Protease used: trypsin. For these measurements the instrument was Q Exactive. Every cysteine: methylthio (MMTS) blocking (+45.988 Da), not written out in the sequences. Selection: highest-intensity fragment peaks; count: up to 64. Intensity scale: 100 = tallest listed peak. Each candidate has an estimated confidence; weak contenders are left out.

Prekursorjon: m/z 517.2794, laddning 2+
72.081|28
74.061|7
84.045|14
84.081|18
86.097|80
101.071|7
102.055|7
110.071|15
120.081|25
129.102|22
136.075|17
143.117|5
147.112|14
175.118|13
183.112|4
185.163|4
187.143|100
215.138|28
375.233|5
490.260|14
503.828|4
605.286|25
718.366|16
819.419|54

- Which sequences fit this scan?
  TLTLDDISR (prob. 99%)

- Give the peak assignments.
  y1 175.118, y3 375.233, y4 490.260, y5 605.286, y6 718.366, y7 819.419, b2 215.138, a1 74.061, a2 187.143, Imm-L/I 86.097